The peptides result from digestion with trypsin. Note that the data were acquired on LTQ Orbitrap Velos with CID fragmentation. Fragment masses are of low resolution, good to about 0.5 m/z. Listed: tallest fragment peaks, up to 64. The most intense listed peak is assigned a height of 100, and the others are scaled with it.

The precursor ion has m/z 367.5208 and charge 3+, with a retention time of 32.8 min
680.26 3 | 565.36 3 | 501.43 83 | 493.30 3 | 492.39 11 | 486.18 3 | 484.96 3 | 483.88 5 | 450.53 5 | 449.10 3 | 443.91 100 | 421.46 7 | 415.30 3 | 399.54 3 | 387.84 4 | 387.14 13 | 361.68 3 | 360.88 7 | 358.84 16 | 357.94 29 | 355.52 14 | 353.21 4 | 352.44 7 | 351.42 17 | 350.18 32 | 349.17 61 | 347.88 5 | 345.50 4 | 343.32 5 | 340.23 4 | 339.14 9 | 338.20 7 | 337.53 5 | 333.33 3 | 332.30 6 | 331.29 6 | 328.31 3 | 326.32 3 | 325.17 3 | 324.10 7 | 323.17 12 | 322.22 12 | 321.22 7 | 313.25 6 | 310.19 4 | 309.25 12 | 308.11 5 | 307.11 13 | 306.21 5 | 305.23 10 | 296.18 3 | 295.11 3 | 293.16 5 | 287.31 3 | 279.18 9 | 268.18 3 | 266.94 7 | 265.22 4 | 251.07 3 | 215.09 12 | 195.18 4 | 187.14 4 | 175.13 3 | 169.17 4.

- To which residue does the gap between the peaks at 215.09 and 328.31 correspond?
  The separation is 113.22, consistent with leucine or isoleucine (L/I) at residue mass 113.08.

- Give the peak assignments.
  y1 175.13 | y2 322.22 | y6^2 387.14 | y7^2 443.91 | y8^2 501.43 | b2 215.09 | b3 328.31 | y2-NH3 305.23 | y8-H2O^2 492.39 | a2 187.14

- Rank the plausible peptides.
  VDLAQHDFR (confidence 99%)

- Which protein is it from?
  Aminotransferase (JK351_10345, A0A8T5C094), residues 142 to 150; it is shared, with other genes numbering 1.

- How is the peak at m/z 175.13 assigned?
  At m/z 175.13 the ion is y1, which denotes the last residue (R), charge 1+.